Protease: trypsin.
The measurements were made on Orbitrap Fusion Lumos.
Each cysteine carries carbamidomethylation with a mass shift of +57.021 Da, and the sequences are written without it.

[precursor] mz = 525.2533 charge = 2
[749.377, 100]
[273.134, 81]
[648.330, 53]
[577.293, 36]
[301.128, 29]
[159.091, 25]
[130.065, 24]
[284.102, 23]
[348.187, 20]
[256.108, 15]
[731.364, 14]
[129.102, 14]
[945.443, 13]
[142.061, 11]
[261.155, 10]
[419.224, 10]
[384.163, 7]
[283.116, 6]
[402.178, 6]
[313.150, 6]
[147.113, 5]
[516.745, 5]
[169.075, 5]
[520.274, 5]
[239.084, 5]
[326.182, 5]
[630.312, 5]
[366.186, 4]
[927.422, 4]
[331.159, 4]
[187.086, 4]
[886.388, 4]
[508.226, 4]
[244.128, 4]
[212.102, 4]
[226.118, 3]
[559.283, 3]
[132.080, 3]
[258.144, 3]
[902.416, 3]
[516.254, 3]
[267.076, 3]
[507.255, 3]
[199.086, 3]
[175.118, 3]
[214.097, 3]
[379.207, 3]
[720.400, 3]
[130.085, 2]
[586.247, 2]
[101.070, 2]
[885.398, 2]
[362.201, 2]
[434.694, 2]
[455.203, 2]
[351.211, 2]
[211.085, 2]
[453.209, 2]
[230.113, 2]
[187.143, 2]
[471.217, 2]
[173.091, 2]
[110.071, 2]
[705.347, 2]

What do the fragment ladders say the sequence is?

Charge 2+ and m/z 525.2533 put the neutral mass of the precursor at 1048.492 Da.

The y ions, taken from the C-terminus, build up from water plus a proton (19.018):
y1 147.113: +128.095 = K
y2 261.155: +114.042 = N
y3 348.187: +87.032 = S
y4 419.224: +71.037 = A
y5 520.274: +101.050 = T
y6 577.293: +57.019 = G
y7 648.330: +71.037 = A
y8 749.377: +101.047 = T
From the last y ion up to MH+: 300.12 = a mass that would fit H + Y, or N + W

Take a proton (1.007) as the start and read the b series from the N-terminus:
b2 301.128: +300.121 = a mass that would fit H + Y, or N + W
b3 402.178: +101.050 = T

These steps get as far as {300.121}TAGTASNK, leaving the gaps open.

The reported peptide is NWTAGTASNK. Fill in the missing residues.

The gap of 300.121 is NW, calculated 300.122.
Peptide mass: 1048.494 Da (calculated).

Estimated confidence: firm
Annotation: 129.102: y1-H2O, 130.085: y1-NH3, 147.113: y1, 159.091: W immonium, 173.091: internal TA, 212.102: internal TAG-H2O, 230.113: internal TAG, 244.128: y2-NH3, 261.155: y2, 273.134: a2, 283.116: b2-H2O, 284.102: b2-NH3, 301.128: b2, 331.159: y3-NH3, 348.187: y3, 366.186: y8-H2O(2+), 384.163: b3-H2O, 402.178: b3, 419.224: y4, 455.203: b4-H2O, 516.745: p-NH3(2+), 520.274: y5, 559.283: y6-H2O, 577.293: y6, 648.330: y7, 731.364: y8-H2O, 749.377: y8